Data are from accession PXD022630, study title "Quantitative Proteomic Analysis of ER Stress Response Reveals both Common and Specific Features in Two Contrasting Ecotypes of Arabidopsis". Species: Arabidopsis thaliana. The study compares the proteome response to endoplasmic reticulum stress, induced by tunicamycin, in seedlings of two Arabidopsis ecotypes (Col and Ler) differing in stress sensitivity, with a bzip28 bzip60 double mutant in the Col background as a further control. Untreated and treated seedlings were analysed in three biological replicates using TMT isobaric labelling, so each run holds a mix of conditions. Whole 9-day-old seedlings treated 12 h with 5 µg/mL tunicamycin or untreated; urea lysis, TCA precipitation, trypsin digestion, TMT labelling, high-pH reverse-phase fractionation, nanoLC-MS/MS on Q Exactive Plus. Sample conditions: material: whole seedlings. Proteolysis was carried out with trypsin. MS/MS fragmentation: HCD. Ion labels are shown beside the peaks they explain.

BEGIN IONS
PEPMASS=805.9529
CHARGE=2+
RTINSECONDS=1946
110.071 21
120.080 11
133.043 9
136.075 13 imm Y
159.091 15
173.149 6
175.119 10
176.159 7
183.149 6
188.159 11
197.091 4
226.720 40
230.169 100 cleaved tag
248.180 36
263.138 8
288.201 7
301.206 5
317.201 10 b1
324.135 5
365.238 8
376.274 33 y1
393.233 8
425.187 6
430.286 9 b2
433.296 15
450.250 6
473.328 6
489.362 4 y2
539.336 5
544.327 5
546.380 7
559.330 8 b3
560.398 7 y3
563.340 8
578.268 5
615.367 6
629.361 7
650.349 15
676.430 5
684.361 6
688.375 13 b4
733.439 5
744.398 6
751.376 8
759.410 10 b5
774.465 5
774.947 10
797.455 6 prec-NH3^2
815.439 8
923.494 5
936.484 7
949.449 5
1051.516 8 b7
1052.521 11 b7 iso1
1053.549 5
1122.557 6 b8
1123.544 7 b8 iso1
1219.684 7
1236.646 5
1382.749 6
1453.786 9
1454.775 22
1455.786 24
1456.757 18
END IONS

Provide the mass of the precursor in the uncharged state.
1609.891 Da. Working: subtract the proton mass 1.00728 from the m/z, then multiply by 2.

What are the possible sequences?
[+229.1629]-SLEEAYEALK[+229.1629]
Assignment confidence: 0.99

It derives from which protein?
Dolichyl-diphosphooligosaccharide--protein glycosyltransferase subunit 2 (RPN2, Q93Z16), residues 49 to 58 (shared; other genes: 5).

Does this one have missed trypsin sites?
Zero.